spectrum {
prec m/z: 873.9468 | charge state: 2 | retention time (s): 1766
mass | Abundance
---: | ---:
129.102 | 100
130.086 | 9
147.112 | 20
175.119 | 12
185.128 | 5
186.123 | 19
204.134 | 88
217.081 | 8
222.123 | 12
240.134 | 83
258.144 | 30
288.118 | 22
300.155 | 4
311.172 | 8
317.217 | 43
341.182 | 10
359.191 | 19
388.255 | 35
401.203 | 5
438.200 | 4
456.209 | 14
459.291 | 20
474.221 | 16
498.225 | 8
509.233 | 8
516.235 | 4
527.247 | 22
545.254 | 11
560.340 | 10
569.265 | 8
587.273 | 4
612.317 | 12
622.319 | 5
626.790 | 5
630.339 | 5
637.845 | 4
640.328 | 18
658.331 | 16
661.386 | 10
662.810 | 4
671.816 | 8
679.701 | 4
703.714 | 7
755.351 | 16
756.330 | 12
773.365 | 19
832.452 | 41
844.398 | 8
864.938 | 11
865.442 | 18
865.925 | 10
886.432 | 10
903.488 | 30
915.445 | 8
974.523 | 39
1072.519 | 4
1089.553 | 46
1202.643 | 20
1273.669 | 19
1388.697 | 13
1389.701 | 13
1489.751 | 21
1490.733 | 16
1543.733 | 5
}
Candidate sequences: {"EKTDALDAAGNTTAAIGK": "99%"}
Theoretical neutral mass: 1745.8796 Da
Precursor error: -0.3 ppm
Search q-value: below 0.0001
Protein match: H(+)-exporting diphosphatase (PHATR_21183, B5Y460)
Protein positions: 498-515
Observed mass: 1745.879 Da
Order not shown by the fragments: E1-K2, G10-N11
Annotation: y(1)-H2O = 129.10 | y(1)-NH3 = 130.09 | y(1) = 147.11 | internal AL = 185.13 | y(2)-H2O = 186.12 | y(2) = 204.13 | internal TD = 217.08 | b(2)-H2O = 240.13 | b(2) = 258.14 | internal TDA = 288.12 | internal DAL = 300.16 | y(3) = 317.22 | b(3)-H2O = 341.18 | b(3) = 359.19 | y(4) = 388.26 | internal TDAL = 401.20 | b(4)-H2O = 456.21 | y(5) = 459.29 | b(4) = 474.22 | b(5)-H2O = 527.25 | b(5) = 545.25 | y(6) = 560.34 | b(6)-H2O = 640.33 | y(7) = 661.39 | b(7)-H2O = 755.35 | b(7) = 773.37 | y(9) = 832.45 | b(8) = 844.40 | prec-H2O++ = 864.94 | prec-H2O++ M+1 = 865.44 | y(10) = 903.49 | b(9) = 915.45 | y(11) = 974.52 | y(12)-NH3 = 1072.52 | y(12) = 1089.55 | y(13) = 1202.64 | y(14) = 1273.67 | y(15) = 1388.70 | y(15) M+1 = 1389.70 | y(16) = 1489.75

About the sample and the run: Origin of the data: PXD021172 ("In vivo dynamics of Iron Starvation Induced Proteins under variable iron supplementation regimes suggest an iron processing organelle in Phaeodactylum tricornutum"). The sample was obtained from Phaeodactylum tricornutum. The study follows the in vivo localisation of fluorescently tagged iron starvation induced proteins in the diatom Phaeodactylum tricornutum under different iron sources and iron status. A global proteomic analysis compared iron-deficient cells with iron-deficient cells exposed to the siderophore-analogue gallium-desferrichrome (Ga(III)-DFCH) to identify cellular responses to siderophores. Experimental condition: material: cells. Protease: trypsin. Mass spectrometer: Q Exactive Plus.